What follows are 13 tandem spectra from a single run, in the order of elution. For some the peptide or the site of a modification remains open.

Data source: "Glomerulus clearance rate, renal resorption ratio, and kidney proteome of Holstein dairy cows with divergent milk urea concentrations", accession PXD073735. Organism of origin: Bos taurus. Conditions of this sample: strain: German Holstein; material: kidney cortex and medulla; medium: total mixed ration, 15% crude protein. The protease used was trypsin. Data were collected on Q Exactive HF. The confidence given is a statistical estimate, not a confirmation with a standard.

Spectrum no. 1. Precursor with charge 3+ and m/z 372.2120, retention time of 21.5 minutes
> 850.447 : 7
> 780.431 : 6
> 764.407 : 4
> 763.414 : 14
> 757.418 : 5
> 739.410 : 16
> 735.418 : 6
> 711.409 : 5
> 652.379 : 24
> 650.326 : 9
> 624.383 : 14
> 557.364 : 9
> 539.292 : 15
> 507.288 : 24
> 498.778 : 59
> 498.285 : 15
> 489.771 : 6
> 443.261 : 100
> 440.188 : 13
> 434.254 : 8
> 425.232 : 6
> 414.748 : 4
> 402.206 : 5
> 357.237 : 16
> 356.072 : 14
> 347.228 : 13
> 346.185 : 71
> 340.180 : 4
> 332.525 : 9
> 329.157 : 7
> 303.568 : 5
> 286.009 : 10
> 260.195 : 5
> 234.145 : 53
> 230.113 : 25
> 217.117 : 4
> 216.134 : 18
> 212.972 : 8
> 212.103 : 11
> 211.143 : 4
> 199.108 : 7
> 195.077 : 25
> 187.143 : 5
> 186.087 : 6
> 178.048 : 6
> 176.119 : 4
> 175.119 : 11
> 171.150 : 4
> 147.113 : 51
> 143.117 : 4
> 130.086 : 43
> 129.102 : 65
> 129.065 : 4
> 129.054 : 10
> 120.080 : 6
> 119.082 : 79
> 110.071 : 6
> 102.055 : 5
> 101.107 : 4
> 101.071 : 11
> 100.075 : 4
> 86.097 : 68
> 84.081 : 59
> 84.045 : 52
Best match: TQGDRPLLSK
ID confidence: secure
Explained intensity: 61%
Organism: Bos taurus
Matched peaks:
  84.045 imm Q-NH3
  84.081 imm K-NH3
  86.097 imm L/I
  101.071 imm Q
  101.107 imm K
  129.102 y1-H2O
  130.086 y1-NH3
  147.113 y1
  186.087 int. QG
  211.143 int. PL
  212.103 b2-H2O
  216.134 y2-H2O
  217.117 y2-NH3
  230.113 b2
  234.145 y2
  329.157 int. GDR
  347.228 y3
  357.237 y6^2+
  414.748 y7^2+
  434.254 y8-H2O^2+
  443.261 y8^2+
  498.285 y9-H2O^2+
  498.778 y9-NH3^2+
  507.288 y9^2+
  557.364 y5

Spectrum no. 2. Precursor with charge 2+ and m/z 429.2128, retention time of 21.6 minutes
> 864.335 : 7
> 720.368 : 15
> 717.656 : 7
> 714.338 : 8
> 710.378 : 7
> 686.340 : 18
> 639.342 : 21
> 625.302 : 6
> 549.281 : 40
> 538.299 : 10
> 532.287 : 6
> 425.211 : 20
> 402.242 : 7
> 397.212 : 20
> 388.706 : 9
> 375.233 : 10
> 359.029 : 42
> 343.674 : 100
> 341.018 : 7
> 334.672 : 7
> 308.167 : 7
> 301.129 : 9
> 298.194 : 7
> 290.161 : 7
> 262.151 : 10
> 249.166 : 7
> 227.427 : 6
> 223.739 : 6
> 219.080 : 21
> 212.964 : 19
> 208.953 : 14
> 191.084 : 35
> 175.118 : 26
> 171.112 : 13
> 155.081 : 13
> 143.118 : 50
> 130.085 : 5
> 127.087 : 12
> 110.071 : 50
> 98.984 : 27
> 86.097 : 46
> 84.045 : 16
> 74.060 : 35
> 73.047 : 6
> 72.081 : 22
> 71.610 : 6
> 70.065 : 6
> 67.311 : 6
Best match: M(ox)ATLYSR
ID confidence: secure
Explained intensity: 31%
Organism: Bos taurus
Matched peaks:
  74.060 imm T
  86.097 imm L/I
  155.081 b2-CH4SO
  175.118 y1
  191.084 a2
  219.080 b2
  262.151 y2
  397.212 prec-CH4SO^2+
  425.211 y3
  538.299 y4
  639.342 y5
  710.378 y6

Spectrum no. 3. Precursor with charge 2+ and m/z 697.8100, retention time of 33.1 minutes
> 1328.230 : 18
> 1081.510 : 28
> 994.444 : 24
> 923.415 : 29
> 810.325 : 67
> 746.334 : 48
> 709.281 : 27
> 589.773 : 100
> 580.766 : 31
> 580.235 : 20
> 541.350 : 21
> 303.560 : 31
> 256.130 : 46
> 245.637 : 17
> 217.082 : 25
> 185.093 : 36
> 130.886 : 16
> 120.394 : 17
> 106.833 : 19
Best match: TDPSALTEEEM(ox)R
ID confidence: secure
Explained intensity: 73%
Organism: Bos taurus
Matched peaks:
  185.093 int. PS
  217.082 b2
  256.130 int. PSA
  580.235 y4
  580.766 y10-H2O^2+
  589.773 y10^2+
  709.281 y5
  746.334 y6-CH4SO
  810.325 y6
  923.415 y7
  994.444 y8

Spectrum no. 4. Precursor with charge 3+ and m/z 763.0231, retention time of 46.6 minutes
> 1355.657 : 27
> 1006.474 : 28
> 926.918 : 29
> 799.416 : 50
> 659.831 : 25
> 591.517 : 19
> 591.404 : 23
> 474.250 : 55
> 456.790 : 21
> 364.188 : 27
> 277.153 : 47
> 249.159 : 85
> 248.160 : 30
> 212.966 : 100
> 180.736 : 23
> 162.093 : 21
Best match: YLSASEC(pam)GSPIDGHPEVPETK
ID confidence: probable
Explained intensity: 57%
Organism: Bos taurus
Matched peaks:
  248.160 y2
  249.159 a2
  277.153 b2
  364.188 b3
  474.250 y4
  659.831 y12^2+
  799.416 y7
  926.918 y17^2+

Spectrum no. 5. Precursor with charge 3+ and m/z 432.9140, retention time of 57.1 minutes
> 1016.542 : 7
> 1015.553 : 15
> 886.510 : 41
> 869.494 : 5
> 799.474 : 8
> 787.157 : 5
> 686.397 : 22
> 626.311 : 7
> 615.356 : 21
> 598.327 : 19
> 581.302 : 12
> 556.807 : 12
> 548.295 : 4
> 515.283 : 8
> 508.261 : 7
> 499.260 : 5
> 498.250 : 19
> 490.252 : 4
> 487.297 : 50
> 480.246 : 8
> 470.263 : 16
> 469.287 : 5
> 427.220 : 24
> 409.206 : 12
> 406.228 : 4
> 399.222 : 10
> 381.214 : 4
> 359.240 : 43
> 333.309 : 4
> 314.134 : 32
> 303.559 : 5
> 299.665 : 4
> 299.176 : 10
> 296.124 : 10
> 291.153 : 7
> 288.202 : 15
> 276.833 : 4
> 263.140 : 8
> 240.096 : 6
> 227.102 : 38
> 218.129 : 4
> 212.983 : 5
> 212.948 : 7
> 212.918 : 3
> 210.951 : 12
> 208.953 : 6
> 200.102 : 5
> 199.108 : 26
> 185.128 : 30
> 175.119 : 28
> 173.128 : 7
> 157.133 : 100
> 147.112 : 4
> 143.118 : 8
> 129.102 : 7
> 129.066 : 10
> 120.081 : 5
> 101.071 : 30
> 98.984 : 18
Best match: ALPESLAQQALR
ID confidence: secure
Explained intensity: 74%
Organism: Bos taurus
Matched peaks:
  101.071 imm Q
  157.133 a2
  175.119 y1
  185.128 b2
  199.108 int. PE-CO
  200.102 int. AQ
  227.102 int. PE
  288.202 y2
  296.124 int. PES-H2O
  299.665 y5-NH3^2+
  314.134 int. PES
  359.240 y3
  427.220 int. LPES
  469.287 y4-H2O
  470.263 a5
  480.246 b5-H2O
  487.297 y4
  498.250 b5
  548.295 y10-NH3^2+
  556.807 y10^2+
  598.327 y5-NH3
  615.356 y5
  626.311 int. PESLAQ
  686.397 y6
  799.474 y7
  886.510 y8
  1015.553 y9

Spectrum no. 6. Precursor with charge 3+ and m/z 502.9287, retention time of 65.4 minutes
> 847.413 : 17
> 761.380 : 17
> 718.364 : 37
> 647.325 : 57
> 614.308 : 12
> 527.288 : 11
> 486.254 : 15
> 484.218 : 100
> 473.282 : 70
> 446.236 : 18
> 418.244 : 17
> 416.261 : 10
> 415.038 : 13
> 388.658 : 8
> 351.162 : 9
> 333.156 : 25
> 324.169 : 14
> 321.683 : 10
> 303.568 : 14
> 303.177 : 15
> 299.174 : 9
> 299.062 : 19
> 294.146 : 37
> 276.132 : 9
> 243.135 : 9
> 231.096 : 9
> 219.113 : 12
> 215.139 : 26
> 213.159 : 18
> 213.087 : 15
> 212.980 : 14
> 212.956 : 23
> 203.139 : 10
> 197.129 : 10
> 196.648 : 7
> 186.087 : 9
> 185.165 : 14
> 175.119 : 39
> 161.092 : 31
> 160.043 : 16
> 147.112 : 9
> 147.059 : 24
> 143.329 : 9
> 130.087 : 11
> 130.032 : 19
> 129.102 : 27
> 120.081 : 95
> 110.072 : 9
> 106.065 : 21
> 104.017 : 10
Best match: FANILTEAC(pam)GLQR
ID confidence: secure
Explained intensity: 41%
Organism: Bos taurus
Matched peaks:
  120.081 imm F
  175.119 y1
  219.113 b2
  299.174 int. ANI
  303.177 y2
  324.169 y5^2+
  333.156 b3
  416.261 y3
  418.244 a4
  446.236 b4
  473.282 y4
  647.325 y5
  718.364 y6
  847.413 y7

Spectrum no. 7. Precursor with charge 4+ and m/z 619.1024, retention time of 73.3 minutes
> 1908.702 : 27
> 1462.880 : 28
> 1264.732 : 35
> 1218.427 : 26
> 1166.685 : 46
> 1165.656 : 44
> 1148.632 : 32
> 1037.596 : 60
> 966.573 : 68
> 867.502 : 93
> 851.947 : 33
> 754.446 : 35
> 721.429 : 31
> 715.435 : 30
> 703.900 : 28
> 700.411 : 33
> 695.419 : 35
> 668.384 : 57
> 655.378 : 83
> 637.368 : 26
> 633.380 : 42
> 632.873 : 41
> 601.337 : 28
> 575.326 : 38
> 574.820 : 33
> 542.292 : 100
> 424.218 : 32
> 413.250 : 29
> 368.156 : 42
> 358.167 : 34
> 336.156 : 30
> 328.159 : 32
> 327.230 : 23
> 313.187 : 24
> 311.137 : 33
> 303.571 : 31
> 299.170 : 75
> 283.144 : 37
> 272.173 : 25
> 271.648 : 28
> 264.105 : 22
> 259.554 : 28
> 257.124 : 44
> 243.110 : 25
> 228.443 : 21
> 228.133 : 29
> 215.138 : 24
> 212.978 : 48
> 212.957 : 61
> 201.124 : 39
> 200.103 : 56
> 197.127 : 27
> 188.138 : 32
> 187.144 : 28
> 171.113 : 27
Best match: ITQQAIVAQNAAVQAVTAHANILK
ID confidence: secure
Explained intensity: 60%
Organism: Bos taurus
Matched peaks:
  171.113 int. VA
  187.144 y3^2+
  197.127 b2-H2O
  200.103 int. QA
  201.124 int. VT
  215.138 b2
  228.133 int. VQ
  243.110 int. QN
  257.124 int. QQ
  299.170 int. VAQ
  313.187 int. QAI
  328.159 int. QQA
  542.292 b5
  574.820 y11-NH3^2+
  575.326 y11-NH3^2+ iso1
  632.873 y12^2+
  633.380 y12^2+ iso1
  637.368 b6-H2O
  655.378 b6
  668.384 y13^2+
  695.419 y6
  703.900 y14^2+
  754.446 b7
  867.502 y8
  966.573 y9
  1037.596 y10
  1148.632 y11-NH3
  1165.656 y11
  1264.732 y12

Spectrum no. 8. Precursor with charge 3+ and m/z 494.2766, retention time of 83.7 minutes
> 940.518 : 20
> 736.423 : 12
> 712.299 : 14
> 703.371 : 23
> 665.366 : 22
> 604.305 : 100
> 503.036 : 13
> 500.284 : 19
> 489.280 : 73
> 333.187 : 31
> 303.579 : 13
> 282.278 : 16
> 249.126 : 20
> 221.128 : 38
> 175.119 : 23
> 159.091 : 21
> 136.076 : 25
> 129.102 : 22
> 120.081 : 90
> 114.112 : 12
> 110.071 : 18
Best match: TFIGVFLVDGVTGR
ID confidence: secure
Explained intensity: 70%
Organism: Bos taurus
Matched peaks:
  120.081 imm F
  175.119 y1
  221.128 a2
  249.126 b2
  333.187 y3
  489.280 y5
  500.284 b5-H2O
  604.305 y6
  665.366 b6
  703.371 y7

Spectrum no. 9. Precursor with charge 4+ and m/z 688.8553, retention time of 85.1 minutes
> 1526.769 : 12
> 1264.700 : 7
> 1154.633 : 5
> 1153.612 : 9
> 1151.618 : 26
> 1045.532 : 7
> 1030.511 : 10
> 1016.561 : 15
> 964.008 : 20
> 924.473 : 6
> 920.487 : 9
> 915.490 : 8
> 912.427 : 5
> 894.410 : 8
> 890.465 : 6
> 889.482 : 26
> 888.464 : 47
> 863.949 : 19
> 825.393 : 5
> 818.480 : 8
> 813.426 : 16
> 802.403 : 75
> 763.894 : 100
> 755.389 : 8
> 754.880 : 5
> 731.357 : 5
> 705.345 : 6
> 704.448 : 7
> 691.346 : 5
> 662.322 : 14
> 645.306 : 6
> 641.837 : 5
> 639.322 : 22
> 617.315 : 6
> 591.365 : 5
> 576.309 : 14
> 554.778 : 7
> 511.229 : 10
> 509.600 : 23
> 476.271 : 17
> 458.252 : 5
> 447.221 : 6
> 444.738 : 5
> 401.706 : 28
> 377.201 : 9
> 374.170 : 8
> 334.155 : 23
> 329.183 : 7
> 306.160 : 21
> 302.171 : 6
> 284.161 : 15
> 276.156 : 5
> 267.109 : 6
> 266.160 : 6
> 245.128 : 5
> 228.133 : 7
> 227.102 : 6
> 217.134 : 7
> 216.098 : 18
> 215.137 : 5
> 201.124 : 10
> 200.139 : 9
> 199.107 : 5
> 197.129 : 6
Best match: FWTNLYSLTVPFEHKPSIDVTEK picked at isotope +1
ID confidence: probable
Explained intensity: 67%
Matched peaks:
  197.129 int. VP
  201.124 int. SL
  215.137 int. LT
  216.098 int. TN
  217.134 int. PF-CO
  245.128 int. PF
  266.160 int. HK
  267.109 int. EH
  276.156 y2
  284.161 int. SLT-H2O
  302.171 int. SLT
  306.160 a2
  329.183 int. TNL
  334.155 b2
  374.170 int. PFE
  377.201 y3
  444.738 y8^2+
  458.252 y4-H2O
  476.271 y4
  509.600 y13^3+
  511.229 int. PFEH
  576.309 y15^3+
  639.322 int. PFEHK
  641.837 y11^2+
  645.306 b5-NH3
  662.322 b5
  754.880 y13-H2O^2+
  755.389 y13-NH3^2+
  763.894 y13^2+
  813.426 y14^2+
  825.393 b6
  863.949 y15^2+
  888.464 y8
  894.410 b7-H2O
  912.427 b7
  920.487 y16^2+
  964.008 y17^2+
  1016.561 y9
  1045.532 y18^2+
  1153.612 y10
  1526.769 y13
Apparently also in the isolation window: NILHLINAFDLPEQSVSR/3 at m/z 689.37, with b2 228.133, y7 802.403, b7 818.480, y8 915.490, y9 1030.511, b10 1151.618, b11 1264.700

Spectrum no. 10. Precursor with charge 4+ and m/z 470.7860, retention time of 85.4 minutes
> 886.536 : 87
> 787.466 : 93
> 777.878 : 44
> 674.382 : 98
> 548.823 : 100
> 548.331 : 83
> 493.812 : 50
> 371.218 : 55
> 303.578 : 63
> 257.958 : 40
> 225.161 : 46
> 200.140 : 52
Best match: KLPVESIQVVLEELRK
ID confidence: uncertain
Matched peaks:
  200.140 y3-NH3^2+
  225.161 b2-NH3
  548.331 y9-H2O^2+
  548.823 y9-NH3^2+
  674.382 y5
  787.466 y6
  886.536 y7

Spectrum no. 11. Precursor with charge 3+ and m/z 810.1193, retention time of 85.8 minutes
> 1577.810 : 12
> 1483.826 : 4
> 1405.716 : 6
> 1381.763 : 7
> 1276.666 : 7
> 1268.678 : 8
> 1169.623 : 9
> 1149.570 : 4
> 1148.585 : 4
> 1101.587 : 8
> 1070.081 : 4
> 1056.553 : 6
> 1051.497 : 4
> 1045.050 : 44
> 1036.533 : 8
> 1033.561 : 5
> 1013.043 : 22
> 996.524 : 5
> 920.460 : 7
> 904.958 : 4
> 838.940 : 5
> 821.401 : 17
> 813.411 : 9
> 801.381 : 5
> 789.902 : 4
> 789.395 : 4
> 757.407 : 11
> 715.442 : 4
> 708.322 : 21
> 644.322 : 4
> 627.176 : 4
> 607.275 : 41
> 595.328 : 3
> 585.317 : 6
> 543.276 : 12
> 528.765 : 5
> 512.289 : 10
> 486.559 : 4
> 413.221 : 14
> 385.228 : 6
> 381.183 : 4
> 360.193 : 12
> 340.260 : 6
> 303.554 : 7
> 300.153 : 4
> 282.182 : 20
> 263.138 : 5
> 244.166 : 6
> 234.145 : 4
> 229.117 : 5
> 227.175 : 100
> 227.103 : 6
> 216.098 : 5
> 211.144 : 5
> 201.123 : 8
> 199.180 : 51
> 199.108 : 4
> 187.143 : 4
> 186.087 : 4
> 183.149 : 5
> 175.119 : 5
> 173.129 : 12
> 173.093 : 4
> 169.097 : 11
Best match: ILIPALMVTAEKDLVLTPEM(ox)SK
ID confidence: secure
Explained intensity: 75%
Organism: Bos taurus
Matched peaks:
  169.097 int. PA
  173.093 int. TA
  173.129 int. VT-CO
  183.149 int. IP-CO
  199.108 int. TP
  199.180 a2
  201.123 int. VT
  211.144 int. IP
  227.103 int. PE
  227.175 b2
  229.117 int. DL
  234.145 y2
  282.182 int. IPA
  340.260 b3
  381.183 y3
  413.221 int. PALM
  512.289 int. PALMV
  543.276 y5-CH4SO
  607.275 y5
  644.322 y6-CH4SO
  708.322 y6
  757.407 y7-CH4SO
  821.401 y7
  838.940 y15^2+
  996.524 y18^2+
  1013.043 y19-CH4SO^2+
  1033.561 y9
  1036.533 y19-NH3^2+
  1045.050 y19^2+
  1101.587 y20^2+
  1148.585 y10
  1276.666 y11
  1405.716 y12
  1577.810 y14

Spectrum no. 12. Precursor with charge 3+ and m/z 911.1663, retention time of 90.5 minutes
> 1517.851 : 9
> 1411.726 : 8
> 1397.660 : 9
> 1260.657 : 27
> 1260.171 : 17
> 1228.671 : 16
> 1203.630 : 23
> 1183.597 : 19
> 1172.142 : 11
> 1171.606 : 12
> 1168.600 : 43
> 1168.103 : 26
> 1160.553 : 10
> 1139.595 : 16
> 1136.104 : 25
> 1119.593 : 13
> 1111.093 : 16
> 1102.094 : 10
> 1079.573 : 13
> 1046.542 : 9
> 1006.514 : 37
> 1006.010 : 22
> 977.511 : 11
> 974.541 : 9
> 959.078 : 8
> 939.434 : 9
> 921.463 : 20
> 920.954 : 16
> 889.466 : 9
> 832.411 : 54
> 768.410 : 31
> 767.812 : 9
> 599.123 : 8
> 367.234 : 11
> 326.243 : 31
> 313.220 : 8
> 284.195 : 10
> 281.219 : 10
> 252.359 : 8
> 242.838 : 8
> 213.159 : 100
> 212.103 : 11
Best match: LVLAGGPLGIMQAVLDHTIPYLHM(ox)R
ID confidence: secure
Explained intensity: 72%
Organism: Bos taurus
Matched peaks:
  212.103 int. GGP
  213.159 b2
  284.195 int. VLA
  326.243 b3
  768.410 y6-CH4SO
  832.411 y6
  920.954 y15^2+
  921.463 y15^2+ iso1
  977.511 y16^2+
  1006.010 y17^2+
  1006.514 y17^2+ iso1
  1046.542 y8
  1102.094 y19-H2O^2+
  1111.093 y19^2+
  1136.104 y21-CH4SO^2+
  1139.595 y20^2+
  1168.103 y21^2+
  1168.600 y21^2+ iso1
  1183.597 y9
  1203.630 y22^2+
  1260.171 y23^2+
  1411.726 y11

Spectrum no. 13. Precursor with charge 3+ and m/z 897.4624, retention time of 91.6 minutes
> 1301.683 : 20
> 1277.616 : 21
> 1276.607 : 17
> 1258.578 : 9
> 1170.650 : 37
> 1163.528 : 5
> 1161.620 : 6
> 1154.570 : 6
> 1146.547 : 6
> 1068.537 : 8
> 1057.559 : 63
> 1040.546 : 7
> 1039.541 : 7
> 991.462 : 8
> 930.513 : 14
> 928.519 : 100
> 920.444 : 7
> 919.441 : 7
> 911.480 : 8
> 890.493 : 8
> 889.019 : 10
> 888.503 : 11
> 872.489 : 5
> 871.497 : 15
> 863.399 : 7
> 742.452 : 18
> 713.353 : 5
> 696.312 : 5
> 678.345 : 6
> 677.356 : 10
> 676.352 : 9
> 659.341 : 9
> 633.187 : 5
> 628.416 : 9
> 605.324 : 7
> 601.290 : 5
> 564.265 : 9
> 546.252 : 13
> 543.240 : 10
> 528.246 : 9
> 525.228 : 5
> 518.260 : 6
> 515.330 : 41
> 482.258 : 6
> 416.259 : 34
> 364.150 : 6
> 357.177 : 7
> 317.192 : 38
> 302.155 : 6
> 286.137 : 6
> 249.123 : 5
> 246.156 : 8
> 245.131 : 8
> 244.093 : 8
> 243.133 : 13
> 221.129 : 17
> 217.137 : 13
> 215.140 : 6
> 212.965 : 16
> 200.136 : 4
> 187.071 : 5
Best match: TFDSLIQDALDGLMLEGENIVVAAR
ID confidence: secure
Explained intensity: 76%
Organism: Bos taurus
Matched peaks:
  187.071 int. DA
  215.140 int. LE-CO
  217.137 int. LM-CO
  221.129 a2
  243.133 int. LE
  244.093 int. QD
  245.131 int. LM
  246.156 y2
  249.123 b2
  286.137 int. LDG
  302.155 int. GLM
  317.192 y3
  357.177 int. IQD
  364.150 b3
  416.259 y4
  515.330 y5
  546.252 b5-H2O
  564.265 b5
  628.416 y6
  659.341 b6-H2O
  677.356 b6
  742.452 y7
  871.497 y8
  911.480 y9-NH3
  920.444 b8
  928.519 y9
  991.462 b9
  1039.541 y10-H2O
  1040.546 y10-NH3
  1057.559 y10
  1170.650 y11
  1258.578 b12-H2O
  1276.607 b12
  1277.616 b12 iso1
  1301.683 y12